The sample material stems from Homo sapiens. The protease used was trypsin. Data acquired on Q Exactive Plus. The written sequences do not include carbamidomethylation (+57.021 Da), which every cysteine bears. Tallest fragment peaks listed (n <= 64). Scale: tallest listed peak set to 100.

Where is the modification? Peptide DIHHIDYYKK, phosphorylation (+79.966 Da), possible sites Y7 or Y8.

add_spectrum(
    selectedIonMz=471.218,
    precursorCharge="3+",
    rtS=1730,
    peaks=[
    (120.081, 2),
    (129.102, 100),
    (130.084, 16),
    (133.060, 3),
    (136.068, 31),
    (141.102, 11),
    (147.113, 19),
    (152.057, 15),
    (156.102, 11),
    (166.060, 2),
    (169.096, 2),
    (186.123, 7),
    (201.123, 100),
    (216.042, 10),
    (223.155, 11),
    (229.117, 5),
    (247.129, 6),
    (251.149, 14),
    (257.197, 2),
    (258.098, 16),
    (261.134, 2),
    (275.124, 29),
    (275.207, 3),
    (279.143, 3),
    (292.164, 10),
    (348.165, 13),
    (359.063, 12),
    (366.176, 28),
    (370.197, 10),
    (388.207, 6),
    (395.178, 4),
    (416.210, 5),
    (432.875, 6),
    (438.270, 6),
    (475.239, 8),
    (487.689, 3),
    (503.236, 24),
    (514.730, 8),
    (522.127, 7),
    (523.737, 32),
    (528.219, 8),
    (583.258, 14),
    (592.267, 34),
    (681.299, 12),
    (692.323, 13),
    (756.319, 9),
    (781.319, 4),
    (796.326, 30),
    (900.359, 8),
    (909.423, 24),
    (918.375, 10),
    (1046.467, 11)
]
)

y3 at 438.270 and b7++ at 487.689: consistent with Y7, not with Y8. The residue carrying it is Y7: DIHHIDY(+79.97)YKK.

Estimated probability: 0.98
Assigned peaks:
| m/z | ion |
|---|---|
| 147.113 | y1 |
| 275.207 | y2 |
| 438.270 | y3 |
| 681.299 | y4 |
| 796.326 | y5 |
| 1046.467 | y7 |
| 523.737 | y7++ |
| 592.267 | y8++ |
| 395.178 | y8+++ |
| 432.875 | y9+++ |
| 229.117 | b2 |
| 366.176 | b3 |
| 503.236 | b4 |
| 487.689 | b7++ |
| 129.102 | y1-H2O |
| 130.084 | y1-NH3 |
| 257.197 | y2-H2O |
| 514.730 | y7-H2O++ |
| 583.258 | y8-H2O++ |
| 348.165 | b3-H2O |
| 201.123 | a2 |
| 475.239 | a4 |
| 223.155 | internal IH-CO |
| 247.129 | internal HH-CO |
| 251.149 | internal IH |
| 275.124 | internal HH |
| 292.164 | internal YK |
| 359.063 | internal DY(+79.97) |
| 388.207 | internal IHH |
| 522.127 | internal DY(+79.97)Y |
| 216.042 | Y(ph) immonium |